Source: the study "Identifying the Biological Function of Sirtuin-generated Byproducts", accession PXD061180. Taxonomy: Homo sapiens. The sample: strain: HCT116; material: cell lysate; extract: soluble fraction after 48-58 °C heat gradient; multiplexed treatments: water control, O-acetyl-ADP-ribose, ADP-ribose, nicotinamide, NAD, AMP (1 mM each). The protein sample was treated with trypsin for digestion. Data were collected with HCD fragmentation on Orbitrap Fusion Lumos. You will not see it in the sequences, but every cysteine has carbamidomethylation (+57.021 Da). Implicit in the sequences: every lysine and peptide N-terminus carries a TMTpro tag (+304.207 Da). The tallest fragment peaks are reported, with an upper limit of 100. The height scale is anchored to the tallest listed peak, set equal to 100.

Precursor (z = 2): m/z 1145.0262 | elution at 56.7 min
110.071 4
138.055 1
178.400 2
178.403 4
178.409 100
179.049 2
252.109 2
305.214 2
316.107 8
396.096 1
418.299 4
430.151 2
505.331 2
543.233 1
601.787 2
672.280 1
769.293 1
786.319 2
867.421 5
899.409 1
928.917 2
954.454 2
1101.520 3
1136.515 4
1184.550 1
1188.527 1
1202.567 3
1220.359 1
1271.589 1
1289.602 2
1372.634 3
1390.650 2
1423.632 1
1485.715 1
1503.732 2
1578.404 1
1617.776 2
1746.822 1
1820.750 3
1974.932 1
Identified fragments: 316.107 [y2] | 867.421 [b5] | 418.299 [b1] | 1136.515 [precursor-NH3^2] | 110.071 [imm H] | 1202.567 [b8] | 1372.634 [b10-H2O] | 1101.520 [b7] | 954.454 [b6] | 786.319 [y6] | 430.151 [y3] | 1289.602 [b9] | 505.331 [b2] | 305.214 [tag ion] | 1617.776 [b12] | 1390.650 [b10] | 179.049 [y1] | 1503.732 [b11] | 769.293 [y6-NH3] | 1271.589 [b9-H2O] | 672.280 [y5] | 1188.527 [y10] | 899.409 [y7] | 1746.822 [b13] | 543.233 [y4] | 1485.715 [b11-H2O] | 1184.550 [b8-H2O]
Hits:
  LSSCDSFTSTINELNHC	99%
Modifications: only the fixed ones
Elemental formula: C88[13C]7H150N24[15N]2O35S2
Intensity explained: 34%
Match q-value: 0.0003
Taxon: Homo sapiens
Stretches of unproven order: S3-D5